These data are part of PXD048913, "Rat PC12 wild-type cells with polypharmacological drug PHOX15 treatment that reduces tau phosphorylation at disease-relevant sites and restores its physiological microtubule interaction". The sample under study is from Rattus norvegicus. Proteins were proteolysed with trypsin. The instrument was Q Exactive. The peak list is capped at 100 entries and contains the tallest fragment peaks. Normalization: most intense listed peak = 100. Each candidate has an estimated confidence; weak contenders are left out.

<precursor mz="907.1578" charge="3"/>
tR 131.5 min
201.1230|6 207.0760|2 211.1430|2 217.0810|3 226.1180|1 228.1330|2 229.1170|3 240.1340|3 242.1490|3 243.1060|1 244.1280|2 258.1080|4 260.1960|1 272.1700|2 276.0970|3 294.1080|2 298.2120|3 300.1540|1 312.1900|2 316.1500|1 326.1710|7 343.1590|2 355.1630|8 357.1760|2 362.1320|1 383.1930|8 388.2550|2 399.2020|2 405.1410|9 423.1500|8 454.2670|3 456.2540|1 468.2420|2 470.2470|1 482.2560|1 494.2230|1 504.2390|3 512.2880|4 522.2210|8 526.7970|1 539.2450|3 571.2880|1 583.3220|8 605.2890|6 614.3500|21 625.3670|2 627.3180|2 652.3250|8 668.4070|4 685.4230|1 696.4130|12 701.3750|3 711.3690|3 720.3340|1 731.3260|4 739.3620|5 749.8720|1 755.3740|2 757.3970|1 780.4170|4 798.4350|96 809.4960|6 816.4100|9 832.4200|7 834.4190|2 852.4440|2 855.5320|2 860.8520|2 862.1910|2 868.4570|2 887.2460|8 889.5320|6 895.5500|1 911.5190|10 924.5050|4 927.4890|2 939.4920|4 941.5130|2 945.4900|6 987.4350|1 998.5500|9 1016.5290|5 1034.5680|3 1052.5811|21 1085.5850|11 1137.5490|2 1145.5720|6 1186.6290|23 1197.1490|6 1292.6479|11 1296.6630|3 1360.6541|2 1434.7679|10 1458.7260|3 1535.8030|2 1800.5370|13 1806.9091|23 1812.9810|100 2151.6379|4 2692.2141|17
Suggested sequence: AILGPMLLDQPLDGVTSSLPSPEQLK
Estimated probability: 0.99
Elemental formula: C121H203N29O39S | Calculated mass: 2718.4514 Da | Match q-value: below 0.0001 | Protein match: Phosphoinositide phospholipase C (Plcd1, A0A8I5Y0I7) | Organism: Rattus norvegicus | Neutral mass: 2718.452 Da | Stretches of unproven order: A1-L3, G4-M6, D9-Q10, P11-G14, P22-E23, L25-K26
Ion assignments: 260.1960 (y2), 298.2120 (b3), 326.1710 (int. PLD), 355.1630 (int. PEQ), 357.1760 (int. LDQ), 383.1930 (int. PLDG), 388.2550 (y3), 468.2420 (int. PEQL), 539.2450 (int. PSPEQ), 583.3220 (b6), 614.3500 (y5), 652.3250 (int. PSPEQL), 696.4130 (b7), 701.3750 (y6), 780.4170 (y7-H2O), 798.4350 (y7), 809.4960 (b8), 911.5190 (y8), 998.5500 (y9), 1034.5680 (b10-H2O), 1052.5811 (b10), 1085.5850 (y10), 1186.6290 (y11), 1434.7679 (b14)